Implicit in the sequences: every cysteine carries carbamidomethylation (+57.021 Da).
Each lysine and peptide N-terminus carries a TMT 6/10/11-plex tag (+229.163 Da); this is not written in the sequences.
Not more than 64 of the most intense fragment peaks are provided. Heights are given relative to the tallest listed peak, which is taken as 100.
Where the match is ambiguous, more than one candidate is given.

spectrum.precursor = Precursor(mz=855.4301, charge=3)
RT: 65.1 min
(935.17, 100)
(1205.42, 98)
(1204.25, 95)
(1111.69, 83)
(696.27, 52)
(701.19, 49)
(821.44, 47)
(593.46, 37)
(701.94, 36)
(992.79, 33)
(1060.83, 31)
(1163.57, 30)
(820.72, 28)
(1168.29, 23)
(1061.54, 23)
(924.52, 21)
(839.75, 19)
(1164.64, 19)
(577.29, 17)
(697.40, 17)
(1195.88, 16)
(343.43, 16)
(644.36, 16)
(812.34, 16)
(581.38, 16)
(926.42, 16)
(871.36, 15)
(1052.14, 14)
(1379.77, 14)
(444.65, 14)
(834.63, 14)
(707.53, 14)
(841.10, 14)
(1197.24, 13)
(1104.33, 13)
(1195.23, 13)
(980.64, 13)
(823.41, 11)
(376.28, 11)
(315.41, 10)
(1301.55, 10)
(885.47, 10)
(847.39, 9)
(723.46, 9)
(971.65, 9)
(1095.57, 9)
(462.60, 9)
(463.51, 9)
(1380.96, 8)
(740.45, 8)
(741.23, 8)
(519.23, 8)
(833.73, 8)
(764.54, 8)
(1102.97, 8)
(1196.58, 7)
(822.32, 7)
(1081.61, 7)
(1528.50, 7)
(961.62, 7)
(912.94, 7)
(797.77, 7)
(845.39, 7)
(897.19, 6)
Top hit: LTHDVELNLDYEMYNSK plus a sodium ion in place of a proton (+21.982 Da), site not determined [90%]
Protein: Transferrin receptor protein 1 (Tfrc, Q62351)
Location: 604-620
Organism: Mus musculus
Neutral mass: 2563.268 Da
Assigned peaks:
(935.17, 100) y13++
(1205.42, 98) unassigned
(1204.25, 95) unassigned
(1111.69, 83) y16++
(696.27, 52) b4
(701.19, 49) b10++
(821.44, 47) unassigned
(593.46, 37) unassigned
(701.94, 36) unassigned
(992.79, 33) y14++
(1060.83, 31) y15++
(1163.57, 30) y7
(820.72, 28) y11++
(1168.29, 23) unassigned
(1061.54, 23) unassigned
(924.52, 21) b6
(839.75, 19) unassigned
(1164.64, 19) y7 isotope
(577.29, 17) y3
(697.40, 17) b4 isotope
(1195.88, 16) unassigned
(343.43, 16) unassigned
(644.36, 16) unassigned
(812.34, 16) unassigned
(581.38, 16) b3
(926.42, 16) unassigned
(871.36, 15) y5
(1052.14, 14) unassigned
(1379.77, 14) unassigned
(444.65, 14) unassigned
(834.63, 14) unassigned
(707.53, 14) y9++
(841.10, 14) unassigned
(1197.24, 13) unassigned
(1104.33, 13) unassigned
(1195.23, 13) unassigned
(980.64, 13) unassigned
(823.41, 11) unassigned
(376.28, 11) y1
(315.41, 10) unassigned
(1301.55, 10) unassigned
(885.47, 10) y12++
(847.39, 9) b12++
(723.46, 9) y4-NH3
(971.65, 9) unassigned
(1095.57, 9) unassigned
(462.60, 9) unassigned
(463.51, 9) unassigned
(1380.96, 8) unassigned
(740.45, 8) y4
(741.23, 8) unassigned
(519.23, 8) b7++
(833.73, 8) unassigned
(764.54, 8) y10++
(1102.97, 8) unassigned
(1196.58, 7) unassigned
(822.32, 7) unassigned
(1081.61, 7) unassigned
(1528.50, 7) unassigned
(961.62, 7) unassigned
(912.94, 7) b13++
(797.77, 7) unassigned
(845.39, 7) unassigned
(897.19, 6) unassigned

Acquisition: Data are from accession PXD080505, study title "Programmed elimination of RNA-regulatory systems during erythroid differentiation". The study covers Homo sapiens and Mus musculus. Sample conditions: material: sorted blood reticulocytes; method: TMT multiplexed, SPS-MS3 with FAIMS; fraction: BPRP fraction 03. Digestion was done with trypsin. Precursors were fragmented using CID. MS2 resolution: low (0.5 m/z tolerance).